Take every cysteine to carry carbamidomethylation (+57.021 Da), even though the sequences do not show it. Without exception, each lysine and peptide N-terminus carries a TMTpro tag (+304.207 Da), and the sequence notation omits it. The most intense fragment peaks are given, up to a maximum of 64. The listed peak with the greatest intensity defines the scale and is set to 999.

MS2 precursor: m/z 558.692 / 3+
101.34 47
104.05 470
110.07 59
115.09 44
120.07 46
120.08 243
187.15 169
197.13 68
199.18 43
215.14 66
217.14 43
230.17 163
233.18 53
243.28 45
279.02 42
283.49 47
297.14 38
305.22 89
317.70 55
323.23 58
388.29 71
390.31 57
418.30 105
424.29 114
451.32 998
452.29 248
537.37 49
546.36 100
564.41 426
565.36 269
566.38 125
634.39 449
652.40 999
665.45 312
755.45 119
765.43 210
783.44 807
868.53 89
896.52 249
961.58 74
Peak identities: 451.32: y1 +K | 564.41: y2 +L | 665.45: y3 +T | 452.29: b1 +F | 565.36: b2 +L | 652.40: b3 +S | 783.44: b4 +M | 896.52: b5 +L | 634.39: b3-H2O | 765.43: b4-H2O | 424.29: a1 | 537.37: a2 | 755.45: a4 | 868.53: a5 | 187.15: int. LT-CO | 197.13: int. LT-H2O | 215.14: int. LT | 104.05: M immonium | 120.08: F immonium | 305.22: tag ion
Likeliest peptide: FLSMLLTLK, confident
Formula: C67[13C]14H138N12[15N]4O18S
Monoisotopic mass: 1673.0447 Da
Intensity explained: 83%
Backbone bonds with an ion: 8 of 8
From protein: Long-chain-fatty-acid--CoA ligase ACSBG1 (Acsbg1, Q99PU5)
Protein positions: 603-611
Protein's organism: Mus musculus
Observed mass: 1673.054 Da
Order taken from the database: none

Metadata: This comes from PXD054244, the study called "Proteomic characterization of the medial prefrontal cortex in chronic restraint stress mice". This sample is of Mus musculus origin. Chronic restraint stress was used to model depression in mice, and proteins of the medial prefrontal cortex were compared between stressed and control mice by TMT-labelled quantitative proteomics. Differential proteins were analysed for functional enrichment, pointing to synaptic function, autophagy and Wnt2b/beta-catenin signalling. Experimental condition: material: medial prefrontal cortex. Digestion of the proteins employed trypsin. These spectra were measured on Orbitrap Fusion Lumos.